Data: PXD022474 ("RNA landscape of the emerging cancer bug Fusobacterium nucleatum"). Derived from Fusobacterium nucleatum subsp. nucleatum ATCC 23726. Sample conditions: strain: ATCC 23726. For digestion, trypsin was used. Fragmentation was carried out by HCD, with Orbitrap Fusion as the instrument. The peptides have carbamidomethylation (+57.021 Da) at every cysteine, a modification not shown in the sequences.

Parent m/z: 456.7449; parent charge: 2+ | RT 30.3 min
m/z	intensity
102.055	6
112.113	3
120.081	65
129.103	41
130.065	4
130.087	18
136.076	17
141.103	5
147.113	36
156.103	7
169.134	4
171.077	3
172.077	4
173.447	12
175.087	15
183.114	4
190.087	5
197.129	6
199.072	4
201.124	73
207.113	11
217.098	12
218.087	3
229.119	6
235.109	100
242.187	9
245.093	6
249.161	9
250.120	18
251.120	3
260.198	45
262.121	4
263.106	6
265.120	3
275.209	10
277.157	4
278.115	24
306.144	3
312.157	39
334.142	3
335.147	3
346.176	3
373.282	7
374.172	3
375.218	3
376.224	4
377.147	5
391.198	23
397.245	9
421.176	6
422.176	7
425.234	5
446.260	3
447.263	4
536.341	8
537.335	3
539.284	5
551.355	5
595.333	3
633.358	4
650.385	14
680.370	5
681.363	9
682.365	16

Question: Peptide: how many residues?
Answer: A total of 7 residues.

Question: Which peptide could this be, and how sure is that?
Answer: DFNYILK
Probability: 0.95

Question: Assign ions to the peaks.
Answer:
- y1, 147.113
- y2, 260.198
- y3, 373.282
- y4, 536.341
- y5, 650.385
- b2, 263.106
- b3, 377.147
- y1-H2O, 129.103
- y1-NH3, 130.087
- y2-H2O, 242.187
- y5-NH3, 633.358
- b2-H2O, 245.093
- a2, 235.109
- int. YI-CO, 249.161
- int. NY-CO, 250.120
- int. FN, 262.121
- int. YI, 277.157
- int. NY, 278.115
- int. NYI, 391.198
- imm F, 120.081
- imm Y, 136.076

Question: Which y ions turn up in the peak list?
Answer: y1, y2, y3, y4 and y5.

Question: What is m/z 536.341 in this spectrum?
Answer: m/z 536.341 is labelled y4, which refers to the last 4 residues (YILK), charge 1+.